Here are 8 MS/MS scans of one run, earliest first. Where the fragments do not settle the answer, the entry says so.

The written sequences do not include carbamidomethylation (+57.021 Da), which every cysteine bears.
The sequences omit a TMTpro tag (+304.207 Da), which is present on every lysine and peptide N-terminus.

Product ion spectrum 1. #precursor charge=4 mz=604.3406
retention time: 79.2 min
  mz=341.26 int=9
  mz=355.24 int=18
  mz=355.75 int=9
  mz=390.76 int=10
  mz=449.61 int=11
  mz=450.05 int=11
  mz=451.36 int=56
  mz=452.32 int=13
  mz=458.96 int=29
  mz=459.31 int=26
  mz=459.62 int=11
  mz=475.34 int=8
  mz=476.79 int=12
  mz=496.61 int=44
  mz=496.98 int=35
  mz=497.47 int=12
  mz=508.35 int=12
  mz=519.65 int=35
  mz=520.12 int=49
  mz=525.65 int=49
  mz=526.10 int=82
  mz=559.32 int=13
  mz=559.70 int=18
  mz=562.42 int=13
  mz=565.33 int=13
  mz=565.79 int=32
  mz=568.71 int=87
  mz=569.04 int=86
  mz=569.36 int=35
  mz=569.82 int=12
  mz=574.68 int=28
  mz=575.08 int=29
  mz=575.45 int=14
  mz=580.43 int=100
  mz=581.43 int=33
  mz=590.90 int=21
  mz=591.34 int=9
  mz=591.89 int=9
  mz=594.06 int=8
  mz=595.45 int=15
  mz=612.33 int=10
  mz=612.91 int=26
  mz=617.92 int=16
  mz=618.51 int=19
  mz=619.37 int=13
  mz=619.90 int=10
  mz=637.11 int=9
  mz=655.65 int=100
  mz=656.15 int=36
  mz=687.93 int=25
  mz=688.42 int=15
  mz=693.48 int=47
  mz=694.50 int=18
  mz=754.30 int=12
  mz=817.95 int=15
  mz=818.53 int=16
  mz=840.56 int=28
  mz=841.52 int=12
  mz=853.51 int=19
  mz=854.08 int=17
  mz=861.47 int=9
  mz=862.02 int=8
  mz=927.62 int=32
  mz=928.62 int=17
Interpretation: LGPHAGDVEGHLSFLEK, probability 99%
Peak assignments:
  mz=341.26 int=9 ?
  mz=355.24 int=18 b4 2+
  mz=355.75 int=9 ?
  mz=390.76 int=10 b5 2+
  mz=449.61 int=11 ?
  mz=450.05 int=11 ?
  mz=451.36 int=56 y1
  mz=452.32 int=13 y1 iso1
  mz=458.96 int=29 ?
  mz=459.31 int=26 ?
  mz=459.62 int=11 ?
  mz=475.34 int=8 b2
  mz=476.79 int=12 b7 2+
  mz=496.61 int=44 ?
  mz=496.98 int=35 b12 3+
  mz=497.47 int=12 ?
  mz=508.35 int=12 ?
  mz=519.65 int=35 ?
  mz=520.12 int=49 ?
  mz=525.65 int=49 ?
  mz=526.10 int=82 ?
  mz=559.32 int=13 ?
  mz=559.70 int=18 ?
  mz=562.42 int=13 y2-H2O
  mz=565.33 int=13 ?
  mz=565.79 int=32 ?
  mz=568.71 int=87 ?
  mz=569.04 int=86 ?
  mz=569.36 int=35 y13 3+
  mz=569.82 int=12 ?
  mz=574.68 int=28 ?
  mz=575.08 int=29 ?
  mz=575.45 int=14 ?
  mz=580.43 int=100 y2
  mz=581.43 int=33 y2 iso1
  mz=590.90 int=21 b9 2+
  mz=591.34 int=9 ?
  mz=591.89 int=9 ?
  mz=594.06 int=8 ?
  mz=595.45 int=15 ?
  mz=612.33 int=10 ?
  mz=612.91 int=26 ?
  mz=617.92 int=16 y8 2+
  mz=618.51 int=19 ?
  mz=619.37 int=13 ?
  mz=619.90 int=10 ?
  mz=637.11 int=9 ?
  mz=655.65 int=100 b16 3+
  mz=656.15 int=36 ?
  mz=687.93 int=25 b11 2+
  mz=688.42 int=15 ?
  mz=693.48 int=47 y3
  mz=694.50 int=18 y3 iso1
  mz=754.30 int=12 ?
  mz=817.95 int=15 y12 2+
  mz=818.53 int=16 ?
  mz=840.56 int=28 y4
  mz=841.52 int=12 y4 iso1
  mz=853.51 int=19 y13 2+
  mz=854.08 int=17 ?
  mz=861.47 int=9 b14 2+
  mz=862.02 int=8 ?
  mz=927.62 int=32 y5
  mz=928.62 int=17 y5 iso1

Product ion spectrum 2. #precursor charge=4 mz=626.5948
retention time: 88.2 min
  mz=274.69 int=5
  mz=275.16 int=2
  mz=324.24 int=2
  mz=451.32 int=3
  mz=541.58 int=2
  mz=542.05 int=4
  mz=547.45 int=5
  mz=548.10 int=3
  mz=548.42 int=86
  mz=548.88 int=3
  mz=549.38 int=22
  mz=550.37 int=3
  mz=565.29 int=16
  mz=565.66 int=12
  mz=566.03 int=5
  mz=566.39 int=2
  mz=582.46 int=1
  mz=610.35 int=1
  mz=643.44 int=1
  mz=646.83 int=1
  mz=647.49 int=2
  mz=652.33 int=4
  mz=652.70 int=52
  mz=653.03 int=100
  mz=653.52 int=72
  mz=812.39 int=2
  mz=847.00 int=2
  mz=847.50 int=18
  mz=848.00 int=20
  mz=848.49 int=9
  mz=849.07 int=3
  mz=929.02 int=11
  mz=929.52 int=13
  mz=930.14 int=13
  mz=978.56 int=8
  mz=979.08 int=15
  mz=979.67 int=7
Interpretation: RPCFSALELDEAYVPK, probability 90%
Peak assignments:
  mz=274.69 int=5 y2 2+
  mz=275.16 int=2 ?
  mz=324.24 int=2 ?
  mz=451.32 int=3 y1
  mz=541.58 int=2 ?
  mz=542.05 int=4 ?
  mz=547.45 int=5 ?
  mz=548.10 int=3 ?
  mz=548.42 int=86 y2
  mz=548.88 int=3 ?
  mz=549.38 int=22 ?
  mz=550.37 int=3 ?
  mz=565.29 int=16 ?
  mz=565.66 int=12 ?
  mz=566.03 int=5 ?
  mz=566.39 int=2 ?
  mz=582.46 int=1 ?
  mz=610.35 int=1 ?
  mz=643.44 int=1 ?
  mz=646.83 int=1 ?
  mz=647.49 int=2 y3
  mz=652.33 int=4 ?
  mz=652.70 int=52 ?
  mz=653.03 int=100 ?
  mz=653.52 int=72 ?
  mz=812.39 int=2 ?
  mz=847.00 int=2 ?
  mz=847.50 int=18 b12 2+ or b4-H2O
  mz=848.00 int=20 ?
  mz=848.49 int=9 ?
  mz=849.07 int=3 ?
  mz=929.02 int=11 b13 2+
  mz=929.52 int=13 ?
  mz=930.14 int=13 ?
  mz=978.56 int=8 b14 2+
  mz=979.08 int=15 ?
  mz=979.67 int=7 ?

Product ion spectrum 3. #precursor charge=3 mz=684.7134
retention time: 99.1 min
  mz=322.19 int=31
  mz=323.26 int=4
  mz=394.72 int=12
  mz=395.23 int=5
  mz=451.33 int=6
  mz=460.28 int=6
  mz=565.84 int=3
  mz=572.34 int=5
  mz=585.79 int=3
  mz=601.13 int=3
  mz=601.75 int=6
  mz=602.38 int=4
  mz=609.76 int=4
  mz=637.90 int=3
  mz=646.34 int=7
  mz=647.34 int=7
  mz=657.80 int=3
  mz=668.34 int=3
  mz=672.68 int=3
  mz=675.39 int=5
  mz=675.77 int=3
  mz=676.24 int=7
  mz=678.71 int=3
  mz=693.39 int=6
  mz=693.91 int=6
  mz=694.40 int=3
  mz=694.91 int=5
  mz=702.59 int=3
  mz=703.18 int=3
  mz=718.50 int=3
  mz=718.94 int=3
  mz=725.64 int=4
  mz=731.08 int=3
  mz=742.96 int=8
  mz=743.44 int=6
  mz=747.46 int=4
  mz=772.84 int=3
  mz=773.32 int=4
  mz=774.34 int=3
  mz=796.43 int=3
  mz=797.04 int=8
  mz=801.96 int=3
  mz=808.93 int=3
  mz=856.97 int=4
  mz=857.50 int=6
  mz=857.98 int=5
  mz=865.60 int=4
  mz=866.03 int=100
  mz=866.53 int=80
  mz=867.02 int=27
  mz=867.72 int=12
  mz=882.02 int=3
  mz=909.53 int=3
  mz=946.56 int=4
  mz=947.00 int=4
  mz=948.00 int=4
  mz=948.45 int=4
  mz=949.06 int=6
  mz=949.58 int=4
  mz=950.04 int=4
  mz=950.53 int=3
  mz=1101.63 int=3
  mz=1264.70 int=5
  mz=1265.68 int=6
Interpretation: IRVDIIENQVMDFR, probability 99%
Peak assignments:
  mz=322.19 int=31 y2
  mz=323.26 int=4 ?
  mz=394.72 int=12 b4 2+
  mz=395.23 int=5 ?
  mz=451.33 int=6 ?
  mz=460.28 int=6 ?
  mz=565.84 int=3 ?
  mz=572.34 int=5 ?
  mz=585.79 int=3 ?
  mz=601.13 int=3 ?
  mz=601.75 int=6 ?
  mz=602.38 int=4 ?
  mz=609.76 int=4 ?
  mz=637.90 int=3 ?
  mz=646.34 int=7 ?
  mz=647.34 int=7 ?
  mz=657.80 int=3 ?
  mz=668.34 int=3 ?
  mz=672.68 int=3 ?
  mz=675.39 int=5 ?
  mz=675.77 int=3 ?
  mz=676.24 int=7 ?
  mz=678.71 int=3 ?
  mz=693.39 int=6 b9 2+
  mz=693.91 int=6 ?
  mz=694.40 int=3 ?
  mz=694.91 int=5 ?
  mz=702.59 int=3 ?
  mz=703.18 int=3 ?
  mz=718.50 int=3 ?
  mz=718.94 int=3 ?
  mz=725.64 int=4 ?
  mz=731.08 int=3 ?
  mz=742.96 int=8 b10 2+
  mz=743.44 int=6 ?
  mz=747.46 int=4 ?
  mz=772.84 int=3 ?
  mz=773.32 int=4 ?
  mz=774.34 int=3 ?
  mz=796.43 int=3 ?
  mz=797.04 int=8 ?
  mz=801.96 int=3 ?
  mz=808.93 int=3 ?
  mz=856.97 int=4 ?
  mz=857.50 int=6 ?
  mz=857.98 int=5 ?
  mz=865.60 int=4 ?
  mz=866.03 int=100 b12 2+
  mz=866.53 int=80 ?
  mz=867.02 int=27 ?
  mz=867.72 int=12 ?
  mz=882.02 int=3 ?
  mz=909.53 int=3 y7
  mz=946.56 int=4 ?
  mz=947.00 int=4 ?
  mz=948.00 int=4 ?
  mz=948.45 int=4 ?
  mz=949.06 int=6 ?
  mz=949.58 int=4 ?
  mz=950.04 int=4 ?
  mz=950.53 int=3 ?
  mz=1101.63 int=3 ?
  mz=1264.70 int=5 y10
  mz=1265.68 int=6 ?

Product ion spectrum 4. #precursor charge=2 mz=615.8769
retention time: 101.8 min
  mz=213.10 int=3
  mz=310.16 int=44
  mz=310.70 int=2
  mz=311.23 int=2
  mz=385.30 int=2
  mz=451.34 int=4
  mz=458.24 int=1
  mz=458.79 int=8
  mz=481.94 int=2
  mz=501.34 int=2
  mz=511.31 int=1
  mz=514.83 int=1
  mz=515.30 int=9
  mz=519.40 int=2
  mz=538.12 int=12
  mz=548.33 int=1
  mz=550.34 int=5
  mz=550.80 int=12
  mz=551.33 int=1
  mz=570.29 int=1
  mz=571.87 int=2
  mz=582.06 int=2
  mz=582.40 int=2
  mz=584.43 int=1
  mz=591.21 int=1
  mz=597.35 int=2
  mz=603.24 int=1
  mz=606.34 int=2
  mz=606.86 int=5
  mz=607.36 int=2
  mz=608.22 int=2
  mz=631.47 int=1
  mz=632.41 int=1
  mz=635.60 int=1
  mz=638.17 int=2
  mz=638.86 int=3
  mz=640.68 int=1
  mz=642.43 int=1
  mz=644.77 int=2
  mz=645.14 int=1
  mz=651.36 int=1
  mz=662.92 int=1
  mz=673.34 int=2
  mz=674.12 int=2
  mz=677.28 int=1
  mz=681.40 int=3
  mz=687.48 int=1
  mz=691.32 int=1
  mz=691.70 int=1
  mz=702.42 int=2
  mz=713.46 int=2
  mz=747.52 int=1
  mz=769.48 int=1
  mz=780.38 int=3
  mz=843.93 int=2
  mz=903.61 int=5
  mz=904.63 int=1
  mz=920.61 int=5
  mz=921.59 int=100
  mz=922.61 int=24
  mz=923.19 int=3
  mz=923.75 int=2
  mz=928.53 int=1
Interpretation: FAIATLPPP, probability 55%
Peak assignments:
  mz=213.10 int=3 y2
  mz=310.16 int=44 y3
  mz=310.70 int=2 ?
  mz=311.23 int=2 ?
  mz=385.30 int=2 ?
  mz=451.34 int=4 ?
  mz=458.24 int=1 ?
  mz=458.79 int=8 ?
  mz=481.94 int=2 ?
  mz=501.34 int=2 ?
  mz=511.31 int=1 ?
  mz=514.83 int=1 ?
  mz=515.30 int=9 ?
  mz=519.40 int=2 ?
  mz=538.12 int=12 ?
  mz=548.33 int=1 ?
  mz=550.34 int=5 ?
  mz=550.80 int=12 ?
  mz=551.33 int=1 ?
  mz=570.29 int=1 ?
  mz=571.87 int=2 ?
  mz=582.06 int=2 ?
  mz=582.40 int=2 ?
  mz=584.43 int=1 ?
  mz=591.21 int=1 ?
  mz=597.35 int=2 ?
  mz=603.24 int=1 ?
  mz=606.34 int=2 ?
  mz=606.86 int=5 prec-H2O 2+
  mz=607.36 int=2 ?
  mz=608.22 int=2 ?
  mz=631.47 int=1 ?
  mz=632.41 int=1 ?
  mz=635.60 int=1 ?
  mz=638.17 int=2 ?
  mz=638.86 int=3 ?
  mz=640.68 int=1 ?
  mz=642.43 int=1 ?
  mz=644.77 int=2 ?
  mz=645.14 int=1 ?
  mz=651.36 int=1 ?
  mz=662.92 int=1 ?
  mz=673.34 int=2 ?
  mz=674.12 int=2 ?
  mz=677.28 int=1 ?
  mz=681.40 int=3 ?
  mz=687.48 int=1 ?
  mz=691.32 int=1 ?
  mz=691.70 int=1 ?
  mz=702.42 int=2 ?
  mz=713.46 int=2 ?
  mz=747.52 int=1 ?
  mz=769.48 int=1 ?
  mz=780.38 int=3 ?
  mz=843.93 int=2 ?
  mz=903.61 int=5 b6-H2O
  mz=904.63 int=1 b6-H2O iso1
  mz=920.61 int=5 ?
  mz=921.59 int=100 b6
  mz=922.61 int=24 b6 iso1
  mz=923.19 int=3 ?
  mz=923.75 int=2 ?
  mz=928.53 int=1 ?

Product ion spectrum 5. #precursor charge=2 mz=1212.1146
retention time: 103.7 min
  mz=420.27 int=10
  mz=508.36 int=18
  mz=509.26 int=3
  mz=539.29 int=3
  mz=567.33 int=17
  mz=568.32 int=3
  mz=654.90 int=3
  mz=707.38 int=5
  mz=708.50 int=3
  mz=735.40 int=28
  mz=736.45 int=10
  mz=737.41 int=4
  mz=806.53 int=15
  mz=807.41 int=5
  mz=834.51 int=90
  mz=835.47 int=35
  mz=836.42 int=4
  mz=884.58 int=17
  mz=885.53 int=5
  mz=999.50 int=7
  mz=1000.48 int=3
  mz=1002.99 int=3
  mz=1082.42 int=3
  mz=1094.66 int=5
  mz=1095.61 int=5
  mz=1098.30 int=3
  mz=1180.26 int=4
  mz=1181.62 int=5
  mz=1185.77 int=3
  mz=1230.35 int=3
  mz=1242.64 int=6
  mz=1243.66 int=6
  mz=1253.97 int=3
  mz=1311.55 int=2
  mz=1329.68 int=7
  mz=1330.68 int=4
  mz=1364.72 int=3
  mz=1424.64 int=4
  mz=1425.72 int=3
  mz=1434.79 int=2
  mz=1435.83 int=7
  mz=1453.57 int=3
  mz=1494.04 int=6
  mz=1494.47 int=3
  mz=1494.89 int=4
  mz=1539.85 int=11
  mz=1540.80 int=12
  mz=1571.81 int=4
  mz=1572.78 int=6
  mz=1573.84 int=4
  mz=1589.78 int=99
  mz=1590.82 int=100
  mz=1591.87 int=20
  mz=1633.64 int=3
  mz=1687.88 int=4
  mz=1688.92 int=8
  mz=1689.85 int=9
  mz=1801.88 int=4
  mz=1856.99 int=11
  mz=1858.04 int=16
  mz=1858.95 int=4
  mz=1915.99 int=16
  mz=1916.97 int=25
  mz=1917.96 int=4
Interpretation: DFPAVPYSGWDFNDGK, probability 99%
Peak assignments:
  mz=420.27 int=10 b1
  mz=508.36 int=18 y2
  mz=509.26 int=3 y2 iso1
  mz=539.29 int=3 a2
  mz=567.33 int=17 b2
  mz=568.32 int=3 b2 iso1
  mz=654.90 int=3 ?
  mz=707.38 int=5 a4
  mz=708.50 int=3 ?
  mz=735.40 int=28 b4
  mz=736.45 int=10 b4 iso1
  mz=737.41 int=4 y4
  mz=806.53 int=15 a5
  mz=807.41 int=5 ?
  mz=834.51 int=90 b5
  mz=835.47 int=35 b5 iso1
  mz=836.42 int=4 ?
  mz=884.58 int=17 y5
  mz=885.53 int=5 y5 iso1
  mz=999.50 int=7 y6
  mz=1000.48 int=3 y6 iso1
  mz=1002.99 int=3 ?
  mz=1082.42 int=3 ?
  mz=1094.66 int=5 b7
  mz=1095.61 int=5 ?
  mz=1098.30 int=3 ?
  mz=1180.26 int=4 ?
  mz=1181.62 int=5 b8
  mz=1185.77 int=3 y7
  mz=1230.35 int=3 ?
  mz=1242.64 int=6 y8
  mz=1243.66 int=6 ?
  mz=1253.97 int=3 ?
  mz=1311.55 int=2 ?
  mz=1329.68 int=7 y9
  mz=1330.68 int=4 y9 iso1
  mz=1364.72 int=3 ?
  mz=1424.64 int=4 b10
  mz=1425.72 int=3 b10 iso1
  mz=1434.79 int=2 ?
  mz=1435.83 int=7 ?
  mz=1453.57 int=3 ?
  mz=1494.04 int=6 ?
  mz=1494.47 int=3 ?
  mz=1494.89 int=4 ?
  mz=1539.85 int=11 b11
  mz=1540.80 int=12 b11 iso1
  mz=1571.81 int=4 y11-H2O
  mz=1572.78 int=6 y11-NH3
  mz=1573.84 int=4 y11-NH3 iso1
  mz=1589.78 int=99 y11
  mz=1590.82 int=100 y11 iso1
  mz=1591.87 int=20 ?
  mz=1633.64 int=3 ?
  mz=1687.88 int=4 ?
  mz=1688.92 int=8 y12
  mz=1689.85 int=9 y12 iso1
  mz=1801.88 int=4 ?
  mz=1856.99 int=11 y14
  mz=1858.04 int=16 ?
  mz=1858.95 int=4 ?
  mz=1915.99 int=16 b14
  mz=1916.97 int=25 ?
  mz=1917.96 int=4 ?

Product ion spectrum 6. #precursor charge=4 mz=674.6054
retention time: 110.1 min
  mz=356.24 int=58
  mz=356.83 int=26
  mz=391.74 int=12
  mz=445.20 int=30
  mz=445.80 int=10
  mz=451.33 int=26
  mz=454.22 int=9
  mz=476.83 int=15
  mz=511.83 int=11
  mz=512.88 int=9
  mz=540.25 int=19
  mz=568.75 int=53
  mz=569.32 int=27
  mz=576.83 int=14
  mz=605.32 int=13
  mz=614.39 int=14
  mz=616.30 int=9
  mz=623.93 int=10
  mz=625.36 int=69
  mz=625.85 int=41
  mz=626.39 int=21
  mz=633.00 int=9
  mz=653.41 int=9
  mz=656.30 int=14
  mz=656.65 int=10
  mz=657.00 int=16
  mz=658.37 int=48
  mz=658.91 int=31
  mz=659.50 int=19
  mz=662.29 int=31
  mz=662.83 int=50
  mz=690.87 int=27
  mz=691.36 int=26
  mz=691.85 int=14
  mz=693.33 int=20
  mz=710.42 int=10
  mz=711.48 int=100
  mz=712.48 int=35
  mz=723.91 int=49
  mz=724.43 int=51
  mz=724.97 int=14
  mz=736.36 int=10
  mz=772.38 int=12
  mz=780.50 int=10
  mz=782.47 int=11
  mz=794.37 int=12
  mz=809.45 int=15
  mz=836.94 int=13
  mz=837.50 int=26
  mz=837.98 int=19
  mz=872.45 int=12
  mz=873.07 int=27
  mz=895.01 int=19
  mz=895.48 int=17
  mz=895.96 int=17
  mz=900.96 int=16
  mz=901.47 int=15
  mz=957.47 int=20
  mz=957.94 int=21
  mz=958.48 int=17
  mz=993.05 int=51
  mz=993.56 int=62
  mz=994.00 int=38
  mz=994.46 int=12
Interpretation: ADAMTLDGGLMYEAGLAPYK, probability 99%
Peak assignments:
  mz=356.24 int=58 y3 2+
  mz=356.83 int=26 ?
  mz=391.74 int=12 ?
  mz=445.20 int=30 ?
  mz=445.80 int=10 ?
  mz=451.33 int=26 y1
  mz=454.22 int=9 ?
  mz=476.83 int=15 ?
  mz=511.83 int=11 ?
  mz=512.88 int=9 ?
  mz=540.25 int=19 ?
  mz=568.75 int=53 ?
  mz=569.32 int=27 ?
  mz=576.83 int=14 ?
  mz=605.32 int=13 ?
  mz=614.39 int=14 y2
  mz=616.30 int=9 ?
  mz=623.93 int=10 ?
  mz=625.36 int=69 b10 2+
  mz=625.85 int=41 ?
  mz=626.39 int=21 ?
  mz=633.00 int=9 ?
  mz=653.41 int=9 ?
  mz=656.30 int=14 ?
  mz=656.65 int=10 ?
  mz=657.00 int=16 ?
  mz=658.37 int=48 y9 2+
  mz=658.91 int=31 ?
  mz=659.50 int=19 ?
  mz=662.29 int=31 ?
  mz=662.83 int=50 ?
  mz=690.87 int=27 b11 2+
  mz=691.36 int=26 ?
  mz=691.85 int=14 ?
  mz=693.33 int=20 b4
  mz=710.42 int=10 ?
  mz=711.48 int=100 y3
  mz=712.48 int=35 y3 iso1
  mz=723.91 int=49 y10 2+
  mz=724.43 int=51 ?
  mz=724.97 int=14 ?
  mz=736.36 int=10 ?
  mz=772.38 int=12 b12 2+
  mz=780.50 int=10 y11 2+
  mz=782.47 int=11 y4
  mz=794.37 int=12 b5
  mz=809.45 int=15 ?
  mz=836.94 int=13 b13 2+
  mz=837.50 int=26 ?
  mz=837.98 int=19 ?
  mz=872.45 int=12 b14 2+
  mz=873.07 int=27 ?
  mz=895.01 int=19 y14 2+
  mz=895.48 int=17 y5
  mz=895.96 int=17 ?
  mz=900.96 int=16 b15 2+
  mz=901.47 int=15 ?
  mz=957.47 int=20 b16 2+
  mz=957.94 int=21 ?
  mz=958.48 int=17 ?
  mz=993.05 int=51 b17 2+
  mz=993.56 int=62 ?
  mz=994.00 int=38 ?
  mz=994.46 int=12 ?

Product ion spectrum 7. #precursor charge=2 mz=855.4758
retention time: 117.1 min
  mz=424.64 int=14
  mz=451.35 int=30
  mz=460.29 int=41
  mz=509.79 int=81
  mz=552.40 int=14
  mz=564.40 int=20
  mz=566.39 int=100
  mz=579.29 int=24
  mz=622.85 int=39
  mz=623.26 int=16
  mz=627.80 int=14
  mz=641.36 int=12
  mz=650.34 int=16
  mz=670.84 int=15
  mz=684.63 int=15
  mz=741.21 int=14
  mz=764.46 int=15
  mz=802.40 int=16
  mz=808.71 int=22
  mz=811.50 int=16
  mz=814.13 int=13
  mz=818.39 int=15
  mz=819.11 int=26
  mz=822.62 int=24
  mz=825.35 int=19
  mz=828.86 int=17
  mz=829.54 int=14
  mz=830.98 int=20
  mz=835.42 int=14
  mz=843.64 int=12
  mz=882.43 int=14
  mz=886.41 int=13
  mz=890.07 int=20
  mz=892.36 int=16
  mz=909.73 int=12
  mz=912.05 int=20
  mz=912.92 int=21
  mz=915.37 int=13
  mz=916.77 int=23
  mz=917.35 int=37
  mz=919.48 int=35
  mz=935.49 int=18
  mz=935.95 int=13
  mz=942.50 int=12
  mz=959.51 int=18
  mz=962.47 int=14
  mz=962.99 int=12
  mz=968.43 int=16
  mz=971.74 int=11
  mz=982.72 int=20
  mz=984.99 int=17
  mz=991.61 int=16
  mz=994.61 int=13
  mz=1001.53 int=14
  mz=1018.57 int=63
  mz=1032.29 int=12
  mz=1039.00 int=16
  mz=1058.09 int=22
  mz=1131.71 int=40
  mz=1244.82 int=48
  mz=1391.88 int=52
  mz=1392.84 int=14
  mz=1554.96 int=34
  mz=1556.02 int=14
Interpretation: EITEAAVLLFYH, probability 98%
Peak assignments:
  mz=424.64 int=14 ?
  mz=451.35 int=30 ?
  mz=460.29 int=41 ?
  mz=509.79 int=81 ?
  mz=552.40 int=14 ?
  mz=564.40 int=20 ?
  mz=566.39 int=100 ?
  mz=579.29 int=24 y4
  mz=622.85 int=39 ?
  mz=623.26 int=16 ?
  mz=627.80 int=14 ?
  mz=641.36 int=12 ?
  mz=650.34 int=16 ?
  mz=670.84 int=15 ?
  mz=684.63 int=15 ?
  mz=741.21 int=14 ?
  mz=764.46 int=15 ?
  mz=802.40 int=16 ?
  mz=808.71 int=22 ?
  mz=811.50 int=16 ?
  mz=814.13 int=13 ?
  mz=818.39 int=15 ?
  mz=819.11 int=26 ?
  mz=822.62 int=24 ?
  mz=825.35 int=19 ?
  mz=828.86 int=17 ?
  mz=829.54 int=14 ?
  mz=830.98 int=20 ?
  mz=835.42 int=14 ?
  mz=843.64 int=12 ?
  mz=882.43 int=14 ?
  mz=886.41 int=13 ?
  mz=890.07 int=20 ?
  mz=892.36 int=16 ?
  mz=909.73 int=12 ?
  mz=912.05 int=20 ?
  mz=912.92 int=21 ?
  mz=915.37 int=13 ?
  mz=916.77 int=23 ?
  mz=917.35 int=37 ?
  mz=919.48 int=35 b6
  mz=935.49 int=18 ?
  mz=935.95 int=13 ?
  mz=942.50 int=12 ?
  mz=959.51 int=18 ?
  mz=962.47 int=14 ?
  mz=962.99 int=12 ?
  mz=968.43 int=16 ?
  mz=971.74 int=11 ?
  mz=982.72 int=20 ?
  mz=984.99 int=17 ?
  mz=991.61 int=16 ?
  mz=994.61 int=13 ?
  mz=1001.53 int=14 ?
  mz=1018.57 int=63 b7
  mz=1032.29 int=12 ?
  mz=1039.00 int=16 ?
  mz=1058.09 int=22 ?
  mz=1131.71 int=40 b8
  mz=1244.82 int=48 b9
  mz=1391.88 int=52 b10
  mz=1392.84 int=14 b10 iso1
  mz=1554.96 int=34 b11
  mz=1556.02 int=14 b11 iso1

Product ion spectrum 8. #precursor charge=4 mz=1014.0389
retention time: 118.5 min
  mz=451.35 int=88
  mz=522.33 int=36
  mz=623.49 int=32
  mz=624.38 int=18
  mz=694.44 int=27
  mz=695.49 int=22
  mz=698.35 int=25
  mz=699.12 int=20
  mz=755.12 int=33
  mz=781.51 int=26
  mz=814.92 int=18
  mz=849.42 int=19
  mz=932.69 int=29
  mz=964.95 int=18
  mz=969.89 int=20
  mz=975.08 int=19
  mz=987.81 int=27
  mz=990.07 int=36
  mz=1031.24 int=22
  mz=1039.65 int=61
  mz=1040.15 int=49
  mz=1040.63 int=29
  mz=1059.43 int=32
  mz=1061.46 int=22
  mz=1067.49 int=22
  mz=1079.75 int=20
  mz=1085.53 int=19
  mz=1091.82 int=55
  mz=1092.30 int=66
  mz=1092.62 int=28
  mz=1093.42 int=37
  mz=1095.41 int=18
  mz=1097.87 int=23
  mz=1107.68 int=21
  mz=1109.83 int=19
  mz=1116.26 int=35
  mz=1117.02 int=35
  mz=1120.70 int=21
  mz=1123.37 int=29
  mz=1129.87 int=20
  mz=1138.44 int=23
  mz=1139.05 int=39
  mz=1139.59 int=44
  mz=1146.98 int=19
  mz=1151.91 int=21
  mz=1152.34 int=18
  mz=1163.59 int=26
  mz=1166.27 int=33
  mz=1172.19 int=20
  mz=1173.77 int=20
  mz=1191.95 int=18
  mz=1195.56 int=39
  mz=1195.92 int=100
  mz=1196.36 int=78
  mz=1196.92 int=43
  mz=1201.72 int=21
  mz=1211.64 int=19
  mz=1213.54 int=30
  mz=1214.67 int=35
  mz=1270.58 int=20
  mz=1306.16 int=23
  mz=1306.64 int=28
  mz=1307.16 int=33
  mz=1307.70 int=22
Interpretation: KDPEGLFLQDNIVAEFSVDETGQMSATAK, probability 99%
Peak assignments:
  mz=451.35 int=88 y1
  mz=522.33 int=36 y2
  mz=623.49 int=32 y3
  mz=624.38 int=18 ?
  mz=694.44 int=27 y4
  mz=695.49 int=22 ?
  mz=698.35 int=25 b7 2+
  mz=699.12 int=20 ?
  mz=755.12 int=33 b8 2+
  mz=781.51 int=26 y5
  mz=814.92 int=18 y13 2+
  mz=849.42 int=19 ?
  mz=932.69 int=29 b3-NH3
  mz=964.95 int=18 ?
  mz=969.89 int=20 ?
  mz=975.08 int=19 ?
  mz=987.81 int=27 ?
  mz=990.07 int=36 b12 2+
  mz=1031.24 int=22 ?
  mz=1039.65 int=61 b13 2+
  mz=1040.15 int=49 ?
  mz=1040.63 int=29 ?
  mz=1059.43 int=32 ?
  mz=1061.46 int=22 ?
  mz=1067.49 int=22 ?
  mz=1079.75 int=20 ?
  mz=1085.53 int=19 ?
  mz=1091.82 int=55 ?
  mz=1092.30 int=66 ?
  mz=1092.62 int=28 ?
  mz=1093.42 int=37 ?
  mz=1095.41 int=18 ?
  mz=1097.87 int=23 ?
  mz=1107.68 int=21 a5
  mz=1109.83 int=19 ?
  mz=1116.26 int=35 ?
  mz=1117.02 int=35 ?
  mz=1120.70 int=21 ?
  mz=1123.37 int=29 ?
  mz=1129.87 int=20 ?
  mz=1138.44 int=23 ?
  mz=1139.05 int=39 ?
  mz=1139.59 int=44 b15 2+
  mz=1146.98 int=19 ?
  mz=1151.91 int=21 y19 2+
  mz=1152.34 int=18 ?
  mz=1163.59 int=26 ?
  mz=1166.27 int=33 ?
  mz=1172.19 int=20 ?
  mz=1173.77 int=20 ?
  mz=1191.95 int=18 ?
  mz=1195.56 int=39 ?
  mz=1195.92 int=100 ?
  mz=1196.36 int=78 ?
  mz=1196.92 int=43 ?
  mz=1201.72 int=21 ?
  mz=1211.64 int=19 ?
  mz=1213.54 int=30 b16 2+
  mz=1214.67 int=35 ?
  mz=1270.58 int=20 ?
  mz=1306.16 int=23 ?
  mz=1306.64 int=28 b18 2+
  mz=1307.16 int=33 ?
  mz=1307.70 int=22 ?

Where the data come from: The analysed material came from Macaca mulatta. Experimental condition: run type: fraction series; material: seminal fluid; mixed conditions: pre-THC, moderate THC, heavy THC and post-discontinuation samples plus pooled reference. Proteolysis was carried out with trypsin. Note that the instrument was Orbitrap Fusion. Fragment m/z values are accurate only to about 0.5.